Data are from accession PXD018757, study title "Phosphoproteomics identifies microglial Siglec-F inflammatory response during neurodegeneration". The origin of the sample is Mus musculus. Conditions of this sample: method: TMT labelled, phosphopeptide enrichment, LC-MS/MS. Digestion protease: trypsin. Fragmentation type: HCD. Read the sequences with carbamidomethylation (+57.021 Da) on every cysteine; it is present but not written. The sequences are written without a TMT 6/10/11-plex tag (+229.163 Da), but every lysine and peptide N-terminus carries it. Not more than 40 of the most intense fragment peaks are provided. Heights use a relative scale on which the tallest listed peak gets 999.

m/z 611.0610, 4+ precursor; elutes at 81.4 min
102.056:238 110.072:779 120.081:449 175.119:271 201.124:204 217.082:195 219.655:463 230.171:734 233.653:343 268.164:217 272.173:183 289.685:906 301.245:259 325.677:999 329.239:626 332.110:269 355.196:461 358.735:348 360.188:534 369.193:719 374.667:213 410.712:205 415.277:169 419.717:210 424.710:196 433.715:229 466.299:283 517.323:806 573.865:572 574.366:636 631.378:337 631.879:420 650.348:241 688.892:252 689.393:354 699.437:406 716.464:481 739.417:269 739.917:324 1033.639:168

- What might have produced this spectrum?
  VHS[+79.9663]DSETDDIGFIPSKR
Confidence: 99%

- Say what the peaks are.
  E immonium 102.056
H immonium 110.072
F immonium 120.081
y1 175.119
internal SE 217.082
tag ion 230.171
b2(2+) 233.653
b3-H3PO4(2+) 268.164
a1 301.245
b4-H3PO4(2+) 325.677
b1 329.239
internal DSE 332.110
y4(2+) 358.735
b5-H3PO4(2+) 369.193
b4(2+) 374.667
y5(2+) 415.277
b6-H3PO4(2+) 433.715
b2 466.299
y7(2+) 517.323
y8(2+) 573.865
y8(2+) iso1 574.366
y9(2+) 631.378
y9(2+) iso1 631.879
b4-H3PO4 650.348
y10(2+) 688.892
y10(2+) iso1 689.393
y4-NH3 699.437
y4 716.464
y11(2+) 739.417
y11(2+) iso1 739.917
y7 1033.639